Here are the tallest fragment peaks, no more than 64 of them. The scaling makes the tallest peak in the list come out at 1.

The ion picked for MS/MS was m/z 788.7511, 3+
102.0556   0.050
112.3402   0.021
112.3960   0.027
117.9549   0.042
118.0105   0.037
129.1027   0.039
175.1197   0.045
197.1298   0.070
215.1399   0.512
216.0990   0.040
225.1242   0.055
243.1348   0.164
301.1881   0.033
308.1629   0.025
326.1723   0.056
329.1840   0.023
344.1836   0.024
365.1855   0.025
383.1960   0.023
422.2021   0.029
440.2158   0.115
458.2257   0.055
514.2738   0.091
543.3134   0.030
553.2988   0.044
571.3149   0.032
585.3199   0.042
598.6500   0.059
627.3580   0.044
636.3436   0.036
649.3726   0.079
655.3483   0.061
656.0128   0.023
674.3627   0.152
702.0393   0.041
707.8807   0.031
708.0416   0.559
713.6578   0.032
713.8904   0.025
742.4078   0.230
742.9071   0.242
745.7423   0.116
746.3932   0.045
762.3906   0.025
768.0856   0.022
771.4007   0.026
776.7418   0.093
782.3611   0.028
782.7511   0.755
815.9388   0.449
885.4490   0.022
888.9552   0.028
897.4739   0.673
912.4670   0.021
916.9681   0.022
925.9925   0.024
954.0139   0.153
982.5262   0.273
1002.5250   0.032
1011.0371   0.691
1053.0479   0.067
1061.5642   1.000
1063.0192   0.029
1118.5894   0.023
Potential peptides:
1. ELTGGLYFGEKKREEIPGGQR (confident, 99%)
Chemical formula: C104H166N30O33 | Cleavages seen: 15 of 20 | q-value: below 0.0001 | From protein: 3-isopropylmalate dehydrogenase (leuB, A0A1M6E4N2) | Location: 136-156 | Measured neutral mass: 2363.231 Da | Stretches of unproven order: K12-R13, P17-Q20
Marked peaks: y19^2 = 1061.5642 | prec-H2O^3 = 782.7511 | y18^2 = 1011.0371 | y15^2 = 897.4739 | y19^3 = 708.0416 | a2 = 215.1399 | y14^2 = 815.9388 | y17^2 = 982.5262 | y13^2 iso1 = 742.9071 | y13^2 = 742.4078 | b2 = 243.1348 | y16^2 = 954.0139 | y18^3 = 674.3627 | y20^3 = 745.7423 | b5-H2O = 440.2158 | y5 = 514.2738 | y11^2 = 649.3726 | y19-NH3^2 = 1053.0479 | b3-H2O = 326.1723 | b5 = 458.2257 | b2-H2O = 225.1242 | a1 = 102.0556 | y1 = 175.1197 | y6 = 627.3580 | b6-H2O = 553.2988 | y10^2 = 585.3199 | TGG internal = 216.0990 | b6 = 571.3149 | y18-NH3^2 = 1002.5250 | a6 = 543.3134 | y15-NH3^2 = 888.9552 | y12^2 = 713.8904 | b3 = 344.1836 | b16^2 = 925.9925 | LTGG internal = 329.1840 | b4-H2O = 383.1960 | y8 = 885.4490

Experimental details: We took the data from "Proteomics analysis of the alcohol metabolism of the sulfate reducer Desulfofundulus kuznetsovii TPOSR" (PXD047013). This one is from Desulfofundulus sp. TPOSR. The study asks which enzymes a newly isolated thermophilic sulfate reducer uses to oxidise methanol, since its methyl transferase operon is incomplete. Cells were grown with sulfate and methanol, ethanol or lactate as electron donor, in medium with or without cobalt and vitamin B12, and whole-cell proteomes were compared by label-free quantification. Conditions of this sample: strain: TPOSR (DSM 110707); genome: GCF_011393055.1; material: cells; treatment: lactate (20 mM) as electron donor; time: mid-exponential phase. The proteins underwent trypsin digestion. Instrument and fragmentation method: Orbitrap Exploris 480, HCD.